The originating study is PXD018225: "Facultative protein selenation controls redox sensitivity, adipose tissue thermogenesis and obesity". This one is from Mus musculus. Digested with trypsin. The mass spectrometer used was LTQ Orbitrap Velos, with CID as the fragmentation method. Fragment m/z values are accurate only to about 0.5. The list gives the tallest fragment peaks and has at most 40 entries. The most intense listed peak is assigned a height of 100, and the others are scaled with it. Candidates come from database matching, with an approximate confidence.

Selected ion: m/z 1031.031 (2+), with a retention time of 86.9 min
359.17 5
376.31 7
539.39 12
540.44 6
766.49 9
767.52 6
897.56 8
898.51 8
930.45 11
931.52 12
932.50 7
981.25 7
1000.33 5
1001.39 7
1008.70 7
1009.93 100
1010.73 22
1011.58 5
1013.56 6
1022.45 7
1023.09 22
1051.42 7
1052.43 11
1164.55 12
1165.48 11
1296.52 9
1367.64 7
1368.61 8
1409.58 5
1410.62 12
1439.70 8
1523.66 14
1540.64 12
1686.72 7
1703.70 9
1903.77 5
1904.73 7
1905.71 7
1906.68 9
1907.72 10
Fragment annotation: {"539.39": "y2", "1164.55": "b7", "1165.48": "b7 iso1", "766.49": "y4", "897.56": "y5", "1367.64": "y8", "1051.42": "b6", "376.31": "y1", "359.17": "b1", "1409.58": "b9"}
Best candidate: (tmt)-EYTAC(nem)ELMNIYK(tmt)
Certainty: confident
Also possible: none
Molecular formula: C87[13C]8H147N17[15N]2O27S2; Theoretical neutral mass: 2060.0364 Da; Intensity explained: 18%; Backbone bonds with an ion: 8 of 11; Stretches of unproven order: Y2-A4, C5-E6